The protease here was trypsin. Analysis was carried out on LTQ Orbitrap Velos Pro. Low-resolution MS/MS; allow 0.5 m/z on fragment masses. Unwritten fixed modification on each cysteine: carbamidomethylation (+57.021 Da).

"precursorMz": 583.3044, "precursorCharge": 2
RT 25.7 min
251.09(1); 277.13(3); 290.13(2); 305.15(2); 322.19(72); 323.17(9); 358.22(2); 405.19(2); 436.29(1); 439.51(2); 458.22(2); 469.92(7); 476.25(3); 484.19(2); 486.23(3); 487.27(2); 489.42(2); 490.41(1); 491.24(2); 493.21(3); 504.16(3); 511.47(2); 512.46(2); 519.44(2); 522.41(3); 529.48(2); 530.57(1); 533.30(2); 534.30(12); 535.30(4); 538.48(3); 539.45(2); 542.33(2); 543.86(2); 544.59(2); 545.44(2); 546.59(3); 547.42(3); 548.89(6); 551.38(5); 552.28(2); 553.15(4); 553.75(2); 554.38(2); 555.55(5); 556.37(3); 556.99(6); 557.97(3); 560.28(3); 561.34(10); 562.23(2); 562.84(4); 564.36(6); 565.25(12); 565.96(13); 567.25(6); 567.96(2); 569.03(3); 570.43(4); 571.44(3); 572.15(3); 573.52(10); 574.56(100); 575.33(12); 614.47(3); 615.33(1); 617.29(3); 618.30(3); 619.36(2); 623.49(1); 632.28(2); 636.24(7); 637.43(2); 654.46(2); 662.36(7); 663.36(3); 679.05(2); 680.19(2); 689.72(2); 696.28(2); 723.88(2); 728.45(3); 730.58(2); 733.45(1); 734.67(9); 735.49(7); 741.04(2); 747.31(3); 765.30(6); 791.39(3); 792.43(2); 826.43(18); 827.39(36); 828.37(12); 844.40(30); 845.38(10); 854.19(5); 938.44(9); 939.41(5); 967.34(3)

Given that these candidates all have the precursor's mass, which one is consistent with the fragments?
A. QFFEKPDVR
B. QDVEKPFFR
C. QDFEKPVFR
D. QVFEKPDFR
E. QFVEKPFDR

QVFEKPDFR, option D. b and y ions matched: 5 for A, 4 for B, 3 for C, 10 for D and 7 for E.

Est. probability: 99%
Ion assignments: y2-NH3 (305.15), y2 (322.19), b4-H2O (486.23), b4 (504.16), y4 (534.30), y4 isotope (535.30), precursor-H2O^2 (574.56), b5 (632.28), y5 (662.36), y5 isotope (663.36), y6 (791.39), y6 isotope (792.43), b7-H2O (826.43), b7-NH3 (827.39), b7-NH3 isotope (828.37), b7 (844.40), b7 isotope (845.38), y7 (938.44), y7 isotope (939.41)